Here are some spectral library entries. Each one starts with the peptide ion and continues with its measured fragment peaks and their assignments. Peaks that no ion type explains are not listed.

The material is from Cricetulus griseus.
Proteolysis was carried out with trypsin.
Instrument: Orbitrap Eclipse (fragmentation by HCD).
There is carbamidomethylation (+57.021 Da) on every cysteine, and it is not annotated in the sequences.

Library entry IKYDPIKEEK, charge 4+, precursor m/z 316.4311
129.102/1000 y1-H2O
130.086/222 y1-NH3
136.076/357 imm Y
147.113/284 y1
242.187/54 b2
258.145/131 y2-H2O
276.156/70 y2
363.214/42 y6-H2O²⁺
372.220/143 y6²⁺
387.188/115 y3-H2O
405.199/72 y3
407.193/119 internal KYD
533.294/175 y4
646.378/51 y5
743.431/40 y6
Probability correct: 0.99

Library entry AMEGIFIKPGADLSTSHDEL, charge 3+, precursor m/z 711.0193
175.090/596 a2
187.072/57 internal EG
203.085/414 b2
233.166/117 internal IF-CO
242.187/99 internal IK
261.091/65 internal ME
261.161/86 internal IF
300.156/99 internal EGI
318.113/58 internal MEG
318.182/197 internal GIF
332.129/96 b3
341.147/34 internal PGAD
389.150/156 b4
389.256/38 internal FIK
431.267/58 internal GIFI
447.225/85 internal EGIF
474.240/149 a5
502.235/66 b5
513.232/100 y4
600.265/82 y5
621.289/154 y12²⁺
649.303/36 b6
676.330/59 y13-H2O²⁺
685.336/377 y13²⁺
701.312/95 y6
741.878/131 y14²⁺
788.344/208 y7
806.407/54 y15-H2O²⁺
815.412/533 y15²⁺
871.954/102 y16²⁺
891.451/34 y17-H2O²⁺
900.464/397 y17²⁺
955.981/129 y18-H2O²⁺
964.986/401 y18²⁺
1016.456/51 y9
1144.514/67 y11
1223.557/74 y12-H2O
1241.567/1000 y12
1369.662/137 y13
Probability correct: 0.99

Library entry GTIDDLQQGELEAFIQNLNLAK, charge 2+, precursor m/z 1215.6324
218.150/142 y2
228.135/144 internal NL
229.118/115 internal ID
242.151/119 internal LQ
254.150/117 b3-H2O
331.235/103 y3
344.145/315 internal IDD
357.178/198 internal DLQ
387.189/116 b4
445.278/330 y4
472.203/115 internal DDLQ
484.204/305 b5-H2O
502.216/243 b5
558.362/118 y5
597.289/440 b6-H2O
615.298/313 b6
672.406/303 y6
725.346/212 b7-H2O
743.356/154 b7
800.462/367 y7
871.420/167 b8
913.549/520 y8
1039.467/136 b10-H2O
1057.480/172 b10
1060.615/461 y9
1131.654/617 y10
1260.695/567 y11
1299.593/114 b12
1373.780/551 y12
1502.813/246 y13
1542.806/182 y14-NH3
1559.842/1000 y14
1670.873/296 y15-NH3
1687.898/475 y15
1798.926/305 y16-NH3
1815.958/216 y16
Probability correct: 0.99